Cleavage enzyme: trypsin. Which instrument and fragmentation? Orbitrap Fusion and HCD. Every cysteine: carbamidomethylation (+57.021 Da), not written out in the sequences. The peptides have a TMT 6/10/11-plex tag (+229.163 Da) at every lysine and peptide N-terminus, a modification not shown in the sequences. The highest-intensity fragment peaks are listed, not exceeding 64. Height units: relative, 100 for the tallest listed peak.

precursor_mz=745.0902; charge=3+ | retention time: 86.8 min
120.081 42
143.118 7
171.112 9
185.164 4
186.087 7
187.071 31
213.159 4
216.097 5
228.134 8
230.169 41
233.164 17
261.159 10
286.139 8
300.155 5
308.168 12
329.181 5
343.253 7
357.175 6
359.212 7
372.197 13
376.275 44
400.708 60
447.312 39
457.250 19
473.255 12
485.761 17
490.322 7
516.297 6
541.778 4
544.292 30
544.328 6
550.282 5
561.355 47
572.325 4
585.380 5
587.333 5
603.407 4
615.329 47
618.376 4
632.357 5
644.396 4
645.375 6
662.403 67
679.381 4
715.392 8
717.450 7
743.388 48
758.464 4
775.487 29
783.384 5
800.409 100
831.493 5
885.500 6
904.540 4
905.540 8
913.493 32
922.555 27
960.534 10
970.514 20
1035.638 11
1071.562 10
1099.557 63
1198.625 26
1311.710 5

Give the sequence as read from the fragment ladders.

The neutral mass of the precursor (m/z 745.0902, 3+) is 2232.249 Da.

y ladder, starting at 19.018 for water plus a proton, read from the C-terminus:
y1 376.275: +357.257 = K(+229.16)
y2 447.312: +71.037 = A
y3 561.355: +114.043 = N
y4 662.403: +101.048 = T
y5 775.487: +113.084 = L/I
y6 922.555: +147.068 = F
y7 1035.638: +113.083 = L/I
Difference between MH+ and the last y ion: 1197.62 = unidentified residues

Here is the b series, read from the N-terminus and starting from a proton (1.007):
b1 359.212: +358.205 = E with the terminal +229.16
b2 473.255: +114.043 = N
b3 544.292: +71.037 = A
b4 615.329: +71.037 = A
b5 743.388: +128.059 = Q
b6 800.409: +57.021 = G
b7 913.493: +113.084 = L/I
b8 970.514: +57.021 = G
b9 1099.557: +129.043 = E
b10 1198.625: +99.068 = V
b11 1311.710: +113.085 = L/I

Peptide: ENAAQGLGEVIFLTNAK | calculated mass: 2232.252 Da. Telling L from I takes more than these masses.

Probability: 99%
Identified fragments: 120.081 is imm(F), 143.118 is int(GL-CO), 171.112 is int(GL), 185.164 is int(VI-CO), 186.087 is int(NA), 187.071 is int(GE), 213.159 is int(VI), 216.097 is int(TN), 228.134 is int(GLG), 230.169 is whole tag, 233.164 is int(IF-CO), 261.159 is int(IF), 286.139 is int(GEV), 300.155 is int(LGE), 329.181 is int(LTN), 357.175 is int(GLGE), 359.212 is b1, 376.275 is y1, 447.312 is y2, 473.255 is b2, 516.297 is a3, 544.292 is b3, 544.328 is y3-NH3, 561.355 is y3, 587.333 is a4, 615.329 is b4, 644.396 is y4-H2O, 645.375 is y4-NH3, 662.403 is y4, 715.392 is a5, 743.388 is b5, 758.464 is y5-NH3, 775.487 is y5, 783.384 is b6-NH3, 800.409 is b6, 885.500 is a7, 904.540 is y6-H2O, 913.493 is b7, 922.555 is y6, 970.514 is b8, 1035.638 is y7, 1071.562 is a9, 1099.557 is b9, 1198.625 is b10, 1311.710 is b11